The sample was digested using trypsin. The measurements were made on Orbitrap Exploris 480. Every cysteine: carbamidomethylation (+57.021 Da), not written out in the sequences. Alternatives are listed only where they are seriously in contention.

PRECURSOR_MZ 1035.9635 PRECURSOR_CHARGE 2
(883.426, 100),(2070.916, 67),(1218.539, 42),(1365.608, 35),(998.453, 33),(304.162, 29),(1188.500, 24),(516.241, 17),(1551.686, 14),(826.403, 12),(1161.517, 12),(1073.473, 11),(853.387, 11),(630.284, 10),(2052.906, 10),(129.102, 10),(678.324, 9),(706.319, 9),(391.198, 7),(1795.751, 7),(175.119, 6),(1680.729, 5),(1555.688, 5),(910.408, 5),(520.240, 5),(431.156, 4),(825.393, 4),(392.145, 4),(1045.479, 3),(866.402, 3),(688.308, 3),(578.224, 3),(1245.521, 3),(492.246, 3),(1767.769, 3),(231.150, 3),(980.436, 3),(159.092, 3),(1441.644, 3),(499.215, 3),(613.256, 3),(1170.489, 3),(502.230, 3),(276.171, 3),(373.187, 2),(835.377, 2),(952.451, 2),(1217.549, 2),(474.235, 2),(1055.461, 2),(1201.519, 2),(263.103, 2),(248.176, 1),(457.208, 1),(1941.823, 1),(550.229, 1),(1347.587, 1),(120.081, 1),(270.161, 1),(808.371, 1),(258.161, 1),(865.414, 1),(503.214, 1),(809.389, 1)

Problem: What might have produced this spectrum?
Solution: {"KFDEWFGYN[+0.9840]GPVNPDER": "almost certain"}

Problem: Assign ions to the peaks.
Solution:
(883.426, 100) [y8],(2070.916, 67) [prec],(1218.539, 42) [y11],(1365.608, 35) [y12],(998.453, 33) [y9],(304.162, 29) [y2],(1188.500, 24) [b9],(516.241, 17) [y4],(1551.686, 14) [y13],(826.403, 12) [y7],(1161.517, 12) [y10],(1073.473, 11) [b8],(853.387, 11) [b6],(630.284, 10) [y5],(2052.906, 10) [unassigned],(129.102, 10) [unassigned],(678.324, 9) [a5],(706.319, 9) [b5],(391.198, 7) [b3],(1795.751, 7) [y15],(175.119, 6) [y1],(1680.729, 5) [y14],(1555.688, 5) [b13],(910.408, 5) [b7],(520.240, 5) [b4],(431.156, 4) [int(DEW)],(825.393, 4) [a6],(392.145, 4) [int(FDE)],(1045.479, 3) [a8],(866.402, 3) [y8-17],(688.308, 3) [b5-18],(578.224, 3) [int(FDEW)],(1245.521, 3) [b10],(492.246, 3) [a4],(1767.769, 3) [b15],(231.150, 3) [unassigned],(980.436, 3) [y9-18],(159.092, 3) [immonium W],(1441.644, 3) [b12],(499.215, 3) [y4-17],(613.256, 3) [y5-17],(1170.489, 3) [b9-18],(502.230, 3) [b4-18],(276.171, 3) [b2],(373.187, 2) [b3-18],(835.377, 2) [b6-18],(952.451, 2) [unassigned],(1217.549, 2) [unassigned],(474.235, 2) [unassigned],(1055.461, 2) [b8-18],(1201.519, 2) [y11-17],(263.103, 2) [int(FD)],(248.176, 1) [a2],(457.208, 1) [unassigned],(1941.823, 1) [unassigned],(550.229, 1) [unassigned],(1347.587, 1) [y12-18],(120.081, 1) [immonium F],(270.161, 1) [unassigned],(808.371, 1) [unassigned],(258.161, 1) [b2-18],(865.414, 1) [y8-18],(503.214, 1) [b4-17],(809.389, 1) [unassigned]

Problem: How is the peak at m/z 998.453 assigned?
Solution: Identity of m/z 998.453: y9 - the last 9 residues (NGPVNPDER), charge 1+.

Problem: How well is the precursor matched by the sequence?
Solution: Calculated m/z: 1035.9632; error: +0.3 ppm.

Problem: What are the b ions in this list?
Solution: b2, b3, b4, b5, b6, b7, b8, b9, b10, b12, b13 and b15.

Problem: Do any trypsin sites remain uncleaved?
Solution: 1 missed: after K1.